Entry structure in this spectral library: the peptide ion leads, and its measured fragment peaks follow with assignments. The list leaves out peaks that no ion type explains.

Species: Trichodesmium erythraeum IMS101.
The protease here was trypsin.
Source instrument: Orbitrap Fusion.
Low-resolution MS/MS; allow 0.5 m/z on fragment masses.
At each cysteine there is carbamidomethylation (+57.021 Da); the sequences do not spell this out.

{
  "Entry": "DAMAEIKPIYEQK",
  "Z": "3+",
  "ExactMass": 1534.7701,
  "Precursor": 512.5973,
  "ions": {"777.4": [100, "y6"],"159.0": [67, "a2"],"129.2": [45, "y1-H2O"],"778.4": [39, "y6 13C"],"609.8": [30, "y10++"],"567.3": [24, "y4"],"187.1": [17, "b2"],"275.2": [17, "y2"],"257.2": [17, "y2-H2O"],"136.1": [17, "imm Y"],"631.3": [16, "b6 or b11++"],"905.5": [16, "y7"],"386.2": [16, "y3-H2O"],"453.2": [11, "y7++"],"759.4": [11, "b7"],"429.0": [10, "b8++"]}
}
Posterior probability: 99%

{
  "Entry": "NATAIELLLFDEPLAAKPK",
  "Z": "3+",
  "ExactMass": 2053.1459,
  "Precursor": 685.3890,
  "ions": {"1115.6": [100, "y10"],"724.5": [85, "y7"],"1228.6": [70, "y11"],"158.1": [64, "a2"],"968.5": [60, "y9"],"1229.6": [54, "y11 13C"],"1116.6": [50, "y10 13C"],"244.2": [45, "y2"],"514.3": [42, "y5"],"725.4": [38, "y7 13C"],"340.2": [36, "b4-H2O"],"853.5": [36, "y8"],"600.3": [34, "b6"],"427.2": [32, "y8++"],"443.3": [30, "y4"],"186.1": [30, "b2"],"969.4": [28, "y9 13C"],"372.3": [28, "y3"],"269.1": [28, "b3-H2O"],"314.2": [26, "y6++"],"713.4": [26, "b7"],"695.3": [23, "b7-H2O"],"227.2": [22, "y2-NH3"],"1341.7": [22, "y12"],"808.4": [22, "b8-H2O"],"226.2": [22, "y2-H2O"],"826.5": [21, "b8"],"835.5": [20, "y8-H2O"],"582.3": [18, "b6-H2O"],"854.5": [16, "y8 13C"],"627.4": [15, "y6"],"287.1": [15, "b3"],"1342.7": [15, "y12 13C"]}
}
Posterior probability: 99%

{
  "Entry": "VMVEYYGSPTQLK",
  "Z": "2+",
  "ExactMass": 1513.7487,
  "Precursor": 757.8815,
  "ions": {"231.2": [100, "b2"],"203.2": [94, "a2"],"586.4": [84, "y5"],"730.4": [81, "y7"],"893.4": [69, "y8"],"1056.5": [50, "y9"],"1185.5": [30, "y10"],"894.4": [26, "y8 13C"],"731.4": [26, "y7 13C"],"1057.5": [25, "y9 13C"],"587.4": [23, "y5 13C"],"673.4": [20, "y6"],"330.2": [19, "b3"],"1284.6": [17, "y11"],"1186.5": [17, "y10 13C"],"136.1": [15, "imm Y"],"568.3": [13, "y5-H2O"],"1285.6": [12, "y11 13C"],"712.3": [10, "y7-H2O"],"371.2": [10, "y3-NH3"],"1167.5": [10, "y10-H2O"],"388.3": [10, "y3"],"459.2": [9, "b4"],"471.2": [7, "y4-H2O"],"370.2": [7, "y3-H2O"],"260.3": [7, "y2"],"875.4": [7, "y8-H2O"],"489.3": [6, "y4"],"431.2": [5, "a4"],"1039.5": [5, "y9-NH3"],"147.2": [5, "y1"],"674.4": [5, "y6 13C"]}
}
Posterior probability: 99%

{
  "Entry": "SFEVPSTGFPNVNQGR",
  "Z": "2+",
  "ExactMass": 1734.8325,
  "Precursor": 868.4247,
  "ions": {"1273.5": [100, "y12"],"784.3": [59, "y7"],"364.1": [52, "b3"],"235.0": [49, "b2"],"207.1": [42, "a2"],"988.5": [28, "y9"],"785.3": [18, "y7 13C"],"1176.5": [18, "y11"],"1089.5": [13, "y10"],"931.5": [12, "y8"],"1090.5": [11, "y10 13C"],"474.3": [10, "y4"],"767.3": [10, "y7-NH3"],"1256.5": [10, "y12-NH3"],"365.1": [9, "b3 13C"],"932.3": [6, "y8 13C"],"217.1": [6, "b2-H2O"],"687.2": [6, "y6"],"637.3": [6, "y12++"],"989.5": [5, "y9 13C"]}
}
Posterior probability: 99%